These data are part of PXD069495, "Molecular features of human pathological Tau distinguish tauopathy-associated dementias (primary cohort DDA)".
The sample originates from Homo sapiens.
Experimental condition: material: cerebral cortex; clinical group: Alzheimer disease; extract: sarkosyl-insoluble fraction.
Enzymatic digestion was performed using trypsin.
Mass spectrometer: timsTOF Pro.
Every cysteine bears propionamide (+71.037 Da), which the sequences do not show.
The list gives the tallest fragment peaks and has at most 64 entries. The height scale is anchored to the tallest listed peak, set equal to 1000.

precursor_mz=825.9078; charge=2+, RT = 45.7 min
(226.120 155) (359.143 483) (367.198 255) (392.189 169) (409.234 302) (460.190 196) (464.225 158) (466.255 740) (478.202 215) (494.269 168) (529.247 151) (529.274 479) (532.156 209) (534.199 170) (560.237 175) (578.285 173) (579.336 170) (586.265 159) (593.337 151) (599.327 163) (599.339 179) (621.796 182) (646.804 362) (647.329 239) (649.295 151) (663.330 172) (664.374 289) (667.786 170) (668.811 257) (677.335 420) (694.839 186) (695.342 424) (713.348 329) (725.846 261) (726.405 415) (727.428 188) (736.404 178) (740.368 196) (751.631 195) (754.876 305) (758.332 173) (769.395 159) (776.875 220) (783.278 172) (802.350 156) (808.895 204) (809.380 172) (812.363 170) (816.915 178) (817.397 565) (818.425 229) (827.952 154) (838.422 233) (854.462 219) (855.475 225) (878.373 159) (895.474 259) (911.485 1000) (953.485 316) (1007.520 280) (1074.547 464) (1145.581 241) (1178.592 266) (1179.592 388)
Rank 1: VYENAYGQFIGPHR - high, 99%
PTMs: none; Formula: C76H107N21O21; Precursor error: +3.6 ppm; Intensity explained: 27%; Backbone bonds with an ion: 9 of 13; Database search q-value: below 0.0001; Taxon: Homo sapiens; Order not fixed by the main ion series: V1-Y2, E3-N4, P12-R14
Annotated peaks:
- 409.234: y3
- 466.255: y4
- 560.237: b5-17
- 579.336: y5
- 694.839: y12(2+)
- 726.405: y6
- 817.397: prec-17(2+)
- 854.462: y7
- 911.485: y8
- 1074.547: y9
- 1145.581: y10